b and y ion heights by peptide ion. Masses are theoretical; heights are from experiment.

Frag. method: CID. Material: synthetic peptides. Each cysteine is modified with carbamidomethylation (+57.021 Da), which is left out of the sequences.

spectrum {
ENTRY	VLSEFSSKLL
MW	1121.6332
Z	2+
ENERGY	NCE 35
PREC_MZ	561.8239
213.160, 15 [b(2)]
245.186, 26 [y(2)]
274.176, 3 [y(5)(2+)]
300.192, 7 [b(3)]
347.710, 3 [y(6)(2+)]
373.281, 9 [y(3)]
412.232, 2 [y(7)(2+)]
429.234, 17 [b(4)]
439.735, 52 [b(8)(2+)]
455.748, 6 [y(8)(2+)]
460.313, 13 [y(4)]
496.277, 73 [b(9)(2+)]
512.290, 3 [y(9)(2+)]
547.345, 34 [y(5)]
576.303, 10 [b(5)]
663.335, 6 [b(6)]
694.413, 20 [y(6)]
750.367, 6 [b(7)]
823.456, 12 [y(7)]
878.462, 100 [b(8)]
910.488, 61 [y(8)]
991.546, 87 [b(9)]
}

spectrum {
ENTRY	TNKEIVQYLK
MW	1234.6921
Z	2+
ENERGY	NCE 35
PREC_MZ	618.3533
216.098, 9 [b(2)]
260.197, 13 [y(2)]
343.198, 13 [b(6)(2+)]
344.193, 17 [b(3)]
382.239, 9 [y(6)(2+)]
423.260, 22 [y(3)]
473.235, 30 [b(4)]
488.759, 39 [b(8)(2+)]
510.808, 83 [y(8)(2+)]
545.301, 17 [b(9)(2+)]
551.319, 39 [y(4)]
567.830, 30 [y(9)(2+)]
586.320, 100 [b(5)]
650.387, 48 [y(5)]
685.388, 17 [b(6)]
763.471, 57 [y(6)]
813.446, 13 [b(7)]
892.514, 87 [y(7)]
976.510, 26 [b(8)]
1020.609, 26 [y(8)]
1089.594, 43 [b(9)]
}

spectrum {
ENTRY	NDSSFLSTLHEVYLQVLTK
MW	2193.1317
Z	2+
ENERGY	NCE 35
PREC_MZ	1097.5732
361.245, 8 [y(3)]
460.313, 12 [y(4)]
551.210, 2 [b(5)]
588.372, 12 [y(5)]
615.348, 4 [y(10)(2+)]
616.283, 4 [b(11)(2+)]
664.294, 10 [b(6)]
665.817, 2 [b(12)(2+)]
671.890, 4 [y(11)(2+)]
701.456, 16 [y(6)]
747.349, 6 [b(13)(2+)]
751.326, 2 [b(7)]
765.930, 4 [y(13)(2+)]
803.891, 8 [b(14)(2+)]
822.472, 12 [y(14)(2+)]
852.373, 6 [b(8)]
864.519, 37 [y(7)]
867.920, 14 [b(15)(2+)]
896.006, 6 [y(15)(2+)]
917.455, 14 [b(16)(2+)]
939.522, 14 [y(16)(2+)]
963.587, 27 [y(8)]
965.457, 8 [b(9)]
973.997, 14 [b(17)(2+)]
983.038, 55 [y(17)(2+)]
1024.520, 10 [b(18)(2+)]
1040.552, 14 [y(18)(2+)]
1102.516, 4 [b(10)]
1229.689, 100 [y(10)]
1231.559, 24 [b(11)]
1330.627, 41 [b(12)]
1342.773, 33 [y(11)]
1443.821, 29 [y(12)]
1493.691, 22 [b(13)]
1530.853, 55 [y(13)]
1606.775, 22 [b(14)]
1643.937, 16 [y(14)]
1734.833, 18 [b(15)]
1791.005, 2 [y(15)]
1833.902, 22 [b(16)]
1946.986, 14 [b(17)]
}

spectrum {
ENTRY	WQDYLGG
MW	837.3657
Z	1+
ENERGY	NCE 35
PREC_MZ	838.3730
315.145, 14 [b(2)]
409.208, 2 [y(4)]
430.172, 23 [b(3)]
524.235, 10 [y(5)]
593.235, 28 [b(4)]
652.294, 2 [y(6)]
706.320, 100 [b(5)]
763.341, 25 [b(6)]
}

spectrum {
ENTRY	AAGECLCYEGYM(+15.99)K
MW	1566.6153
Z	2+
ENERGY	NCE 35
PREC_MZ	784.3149
294.148, 24 [y(2)]
329.146, 17 [b(4)]
403.673, 3 [y(6)(2+)]
457.212, 17 [y(3)]
483.688, 3 [y(7)(2+)]
489.176, 19 [b(5)]
514.233, 100 [y(4)]
540.230, 4 [y(8)(2+)]
602.260, 26 [b(6)]
620.246, 23 [y(9)(2+)]
643.276, 49 [y(5)]
684.767, 9 [y(10)(2+)]
713.278, 54 [y(11)(2+)]
748.796, 28 [y(12)(2+)]
762.291, 71 [b(7)]
806.339, 53 [y(6)]
925.354, 28 [b(8)]
966.370, 88 [y(7)]
1054.397, 57 [b(9)]
1079.454, 42 [y(8)]
1111.418, 13 [b(10)]
1239.484, 46 [y(9)]
1274.482, 23 [b(11)]
1421.517, 19 [b(12)]
1425.548, 5 [y(11)]
}

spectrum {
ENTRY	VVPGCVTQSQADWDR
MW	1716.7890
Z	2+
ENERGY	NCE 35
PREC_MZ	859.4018
476.225, 1 [y(3)]
760.333, 100 [y(13)(2+)]
809.868, 1 [y(14)(2+)]
841.424, 6 [b(8)]
877.380, 2 [y(7)]
1106.486, 2 [y(9)]
1519.659, 1 [y(13)]
}